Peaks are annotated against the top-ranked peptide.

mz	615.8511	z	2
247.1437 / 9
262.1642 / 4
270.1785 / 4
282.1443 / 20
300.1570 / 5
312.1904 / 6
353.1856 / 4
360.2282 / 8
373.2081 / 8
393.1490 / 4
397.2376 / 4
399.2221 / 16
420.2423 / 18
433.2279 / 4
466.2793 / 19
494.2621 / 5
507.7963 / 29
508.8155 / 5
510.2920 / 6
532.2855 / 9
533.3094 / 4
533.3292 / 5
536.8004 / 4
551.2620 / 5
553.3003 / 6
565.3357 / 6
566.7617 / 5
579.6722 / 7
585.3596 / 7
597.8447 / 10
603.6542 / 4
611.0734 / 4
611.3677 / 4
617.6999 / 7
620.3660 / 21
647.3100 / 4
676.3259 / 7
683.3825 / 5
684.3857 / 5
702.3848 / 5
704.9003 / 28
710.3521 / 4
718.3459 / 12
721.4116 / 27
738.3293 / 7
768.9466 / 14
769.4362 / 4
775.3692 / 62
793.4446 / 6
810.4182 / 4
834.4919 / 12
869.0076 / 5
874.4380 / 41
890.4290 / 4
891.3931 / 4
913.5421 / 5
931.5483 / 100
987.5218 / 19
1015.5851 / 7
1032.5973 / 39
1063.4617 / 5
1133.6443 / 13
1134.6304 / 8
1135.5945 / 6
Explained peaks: 420.2423 [y4] | 533.3292 [y5 +I] | 620.3660 [y6 +S] | 721.4116 [y7 +T] | 834.4919 [y8 +L] | 931.5483 [y9 +P] | 466.2793 [y9(2+)] | 1032.5973 [y10 +T] | 1133.6443 [y11 +T] | 300.1570 [b3 +PTT] | 510.2920 [b5 +PL] | 913.5421 [y9-H2O] | 1015.5851 [y10-NH3] | 507.7963 [y10-H2O(2+)] | 282.1443 [b3-H2O] | 793.4446 [b8-H2O] | 312.1904 [internal-TPL] | 373.2081 [internal-TSIA] | 399.2221 [internal-PLTS]
Best hit: PTTPLTSIATTK
Assignment confidence: 0.99
Monoisotopic mass: 1229.6867 Da
Share of listed intensity explained: 49%
Cleavages seen: 8 of 11
Termini: one end was not made by the enzyme
Order taken from the database: A9-K12

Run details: The sample was sourced from Adineta vaga. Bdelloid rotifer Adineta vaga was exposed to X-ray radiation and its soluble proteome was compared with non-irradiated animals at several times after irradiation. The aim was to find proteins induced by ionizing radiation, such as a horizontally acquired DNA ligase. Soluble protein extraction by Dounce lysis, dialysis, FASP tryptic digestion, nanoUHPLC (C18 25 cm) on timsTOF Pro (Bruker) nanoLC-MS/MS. Recorded for this sample: material: whole animal soluble protein extract. Protein digestion was performed with trypsin. The data come from timsTOF Pro.